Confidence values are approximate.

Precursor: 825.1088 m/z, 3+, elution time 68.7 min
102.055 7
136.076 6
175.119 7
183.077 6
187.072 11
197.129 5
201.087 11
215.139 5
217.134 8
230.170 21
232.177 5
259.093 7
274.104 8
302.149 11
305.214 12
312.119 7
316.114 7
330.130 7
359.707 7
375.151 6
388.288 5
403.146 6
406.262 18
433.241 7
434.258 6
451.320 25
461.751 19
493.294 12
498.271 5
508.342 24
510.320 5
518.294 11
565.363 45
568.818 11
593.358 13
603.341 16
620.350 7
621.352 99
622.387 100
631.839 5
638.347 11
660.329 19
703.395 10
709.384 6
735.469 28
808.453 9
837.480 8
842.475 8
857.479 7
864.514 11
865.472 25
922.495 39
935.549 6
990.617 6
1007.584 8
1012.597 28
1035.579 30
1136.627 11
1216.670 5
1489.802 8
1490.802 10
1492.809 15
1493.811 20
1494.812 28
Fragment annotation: 451.320 y1+ +K[TMTpro] | 508.342 y2+ +G | 565.363 y3+ +G | 622.387 y4+ +G | 735.469 y5+ +L | 864.514 y6+ +E | 935.549 y7+ +A | 406.262 b1+ +[TMTpro]-T | 493.294 b2+ +S | 621.352 b3+ +Q | 865.472 b5+ +PF | 922.495 b6+ +G | 1035.579 b7+ +L | 1136.627 b8+ +T | 603.341 b3-H2O+ | 593.358 a3+ | 837.480 a5+ | 1007.584 a7+ | 183.077 int EA-H2O | 187.072 int GE | 197.129 int LT-H2O | 201.087 int EA | 215.139 int LT | 259.093 int EE | 274.104 int SGE | 302.149 int PFG | 312.119 int EEA-H2O | 316.114 int GEE | 330.130 int EEA | 375.151 int TSGE | 403.146 int SGEE | 102.055 immonium E | 305.214 cleaved tag
Interpretation: [TMTpro]-TSQPFGLTSGEEAELGGGK[TMTpro] (confidence 99%)
Modified residues: a TMTpro tag on the N-terminus and a TMTpro tag on K19
Formula: C95[13C]14H175N23[15N]4O37
Monoisotopic mass: 2472.2993 Da
Mass error: +2.1 ppm
Matched intensity: 66%
Bond coverage: 14 of 18
Precursor neutral mass: 2472.305 Da
Order not fixed by the main ion series: P4-F5, S9-E12

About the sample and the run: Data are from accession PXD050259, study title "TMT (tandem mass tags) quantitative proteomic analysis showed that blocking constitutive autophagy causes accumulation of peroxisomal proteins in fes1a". Organism: Arabidopsis thaliana. Proteolysis was carried out with trypsin. The instrument was Q Exactive HF, and the fragmentation method was HCD.